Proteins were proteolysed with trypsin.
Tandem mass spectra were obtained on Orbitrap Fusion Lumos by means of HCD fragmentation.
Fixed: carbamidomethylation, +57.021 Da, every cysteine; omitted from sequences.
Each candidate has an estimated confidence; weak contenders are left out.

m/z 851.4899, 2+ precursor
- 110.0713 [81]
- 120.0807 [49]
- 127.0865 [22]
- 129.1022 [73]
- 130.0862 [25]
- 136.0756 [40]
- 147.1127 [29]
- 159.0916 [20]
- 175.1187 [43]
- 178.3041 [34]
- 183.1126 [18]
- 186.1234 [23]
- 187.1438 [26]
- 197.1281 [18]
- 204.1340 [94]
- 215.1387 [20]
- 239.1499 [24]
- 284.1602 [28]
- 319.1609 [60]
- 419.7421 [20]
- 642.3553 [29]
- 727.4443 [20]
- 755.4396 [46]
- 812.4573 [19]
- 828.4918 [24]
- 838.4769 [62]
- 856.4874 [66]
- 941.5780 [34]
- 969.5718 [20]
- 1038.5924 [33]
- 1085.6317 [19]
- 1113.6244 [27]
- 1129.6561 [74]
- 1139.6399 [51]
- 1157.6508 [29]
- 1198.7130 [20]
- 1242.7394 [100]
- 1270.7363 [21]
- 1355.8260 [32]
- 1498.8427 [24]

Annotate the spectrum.
y1 +K = 147.1127 | y2 +G = 204.1340 | y3 +D = 319.1609 | b6 = 642.3553 | b7 +L = 755.4396 | b8 +T = 856.4874 | b9 +L = 969.5718 | b11 +ST = 1157.6508 | b12 +L = 1270.7363 | b14 +ID = 1498.8427 | y1-H2O = 129.1022 | y1-NH3 = 130.0862 | y2-H2O = 186.1234 | b2-NH3 = 239.1499 | b8-H2O = 838.4769 | b8-H2O^2 = 419.7421 | b10-H2O = 1038.5924 | b11-H2O = 1139.6399 | a7 = 727.4443 | a8 = 828.4918 | a9 = 941.5780 | a11 = 1129.6561 | a12 = 1242.7394 | int. IT-CO = 187.1438 | int. IT-H2O = 197.1281 | int. IT = 215.1387

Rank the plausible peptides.
VRDGITLTLSTLIDGK
P(correct): 99%

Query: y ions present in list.
y1, y2 and y3.

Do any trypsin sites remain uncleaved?
Cleavage was missed after R2, for a total of 1.